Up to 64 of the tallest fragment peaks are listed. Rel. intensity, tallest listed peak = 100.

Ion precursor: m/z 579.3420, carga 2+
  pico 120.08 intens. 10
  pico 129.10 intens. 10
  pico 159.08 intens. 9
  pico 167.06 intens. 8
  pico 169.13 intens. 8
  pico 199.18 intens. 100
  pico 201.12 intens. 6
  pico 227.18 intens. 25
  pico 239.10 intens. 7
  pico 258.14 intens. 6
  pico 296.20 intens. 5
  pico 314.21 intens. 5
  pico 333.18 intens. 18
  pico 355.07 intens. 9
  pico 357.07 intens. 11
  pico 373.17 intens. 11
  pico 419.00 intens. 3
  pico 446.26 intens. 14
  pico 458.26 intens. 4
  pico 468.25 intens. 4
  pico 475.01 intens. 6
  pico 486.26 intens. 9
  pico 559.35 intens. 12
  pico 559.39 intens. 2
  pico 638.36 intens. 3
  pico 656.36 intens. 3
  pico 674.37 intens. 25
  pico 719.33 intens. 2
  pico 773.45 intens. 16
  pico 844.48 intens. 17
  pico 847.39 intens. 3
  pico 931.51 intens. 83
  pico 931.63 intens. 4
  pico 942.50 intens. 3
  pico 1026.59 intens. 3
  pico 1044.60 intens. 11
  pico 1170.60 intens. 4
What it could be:
1) LLSAVDILGEK	99%
Modifications: none
Elemental formula: C52H92N12O17
Share of listed intensity explained: 79%
Backbone bonds with an ion: 8 of 10
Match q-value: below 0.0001
Protein match: Bifunctional 3'-5' exonuclease/ATP-dependent helicase WRN (WRN, Q14191)
Position in protein: 966-976
Organism: Homo sapiens
Ions assigned: {"199.18": "a2", "931.51": "y9", "227.18": "b2", "674.37": "y6", "333.18": "y3", "844.48": "y8", "773.45": "y7", "446.26": "y4", "559.35": "y5", "1044.60": "y10", "373.17": "internal SAVD", "129.10": "y1-H2O", "159.08": "internal SA", "258.14": "y2-H2O", "201.12": "internal LS", "314.21": "b3", "296.20": "b3-H2O", "656.36": "y6-H2O", "1026.59": "y10-H2O"}

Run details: The sample was obtained from Homo sapiens. Sample details: strain: MDA-MB-231; material: cell lysate; extract: RNA pull-down with biotinylated antisense probe, on-bead tryptic digest. The proteins underwent trypsin digestion. Spectra were acquired by HCD fragmentation; the instrument was Orbitrap Exploris 480.